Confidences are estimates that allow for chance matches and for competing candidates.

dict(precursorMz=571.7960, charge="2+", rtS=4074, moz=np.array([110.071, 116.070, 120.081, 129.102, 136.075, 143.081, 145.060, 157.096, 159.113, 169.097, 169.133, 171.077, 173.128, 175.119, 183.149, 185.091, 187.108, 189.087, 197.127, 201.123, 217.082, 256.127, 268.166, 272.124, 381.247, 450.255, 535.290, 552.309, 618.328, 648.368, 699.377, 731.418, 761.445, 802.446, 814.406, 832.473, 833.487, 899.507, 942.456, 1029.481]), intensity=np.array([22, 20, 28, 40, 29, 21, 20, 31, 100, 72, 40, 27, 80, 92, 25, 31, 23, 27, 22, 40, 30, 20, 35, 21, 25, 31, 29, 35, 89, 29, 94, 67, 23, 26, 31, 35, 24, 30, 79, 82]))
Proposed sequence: LSGADFTLYR
Assignment confidence: confident
Calculated monoisotopic mass: 1141.5768 Da | Backbone bonds with an ion: 6 of 9
Matched peaks: 120.081 -> Imm-F, 136.075 -> Imm-Y, 173.128 -> a2, 175.119 -> y1, 201.123 -> b2, 535.290 -> y4-NH3, 552.309 -> y4, 699.377 -> y5, 814.406 -> y6, 942.456 -> y8, 1029.481 -> y9

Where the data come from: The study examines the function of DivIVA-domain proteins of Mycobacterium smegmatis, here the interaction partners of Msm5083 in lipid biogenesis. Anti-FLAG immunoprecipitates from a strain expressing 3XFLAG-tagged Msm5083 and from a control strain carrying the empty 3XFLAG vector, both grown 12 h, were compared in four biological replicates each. Recorded for this sample: organism: Mycobacterium smegmatis; material: cell lysate immunoprecipitate; treatment: anti-FLAG pull-down; time: 12 h growth. Peptides were produced with trypsin as the protease. Data were collected with HCD fragmentation on orbitrap.